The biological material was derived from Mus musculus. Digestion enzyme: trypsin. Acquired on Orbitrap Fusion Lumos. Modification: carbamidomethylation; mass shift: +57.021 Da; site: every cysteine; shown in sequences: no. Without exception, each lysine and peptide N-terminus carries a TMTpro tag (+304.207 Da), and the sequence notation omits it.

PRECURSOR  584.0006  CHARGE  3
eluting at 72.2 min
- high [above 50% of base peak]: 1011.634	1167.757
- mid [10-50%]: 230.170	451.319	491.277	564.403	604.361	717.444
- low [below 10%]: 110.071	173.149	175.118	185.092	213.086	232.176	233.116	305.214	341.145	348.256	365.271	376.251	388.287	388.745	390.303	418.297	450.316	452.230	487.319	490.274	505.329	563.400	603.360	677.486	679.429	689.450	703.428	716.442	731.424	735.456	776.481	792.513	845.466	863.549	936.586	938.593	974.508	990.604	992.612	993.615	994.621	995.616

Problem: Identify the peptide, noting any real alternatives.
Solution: LSPENEPDLK
Certainty: 0.99

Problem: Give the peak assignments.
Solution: y1+ (451.32), y2+ (564.40), b2+ (505.33), intact tag (305.21), b1+ (418.30), b4+ (731.42), y3+ (679.43), y4+ (776.48), b5+ (845.47), b6+ (974.51), y4++ (388.75), b2-H2O+ (487.32), internal-PEN (341.15), a1+ (390.30), a4+ (703.43)

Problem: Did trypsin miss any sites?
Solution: Zero.

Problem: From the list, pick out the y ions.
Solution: y1, y2, y3 and y4.

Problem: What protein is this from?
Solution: Ubiquitin-protein ligase E3C (Ube3c, Q80U95), residues 740 to 749.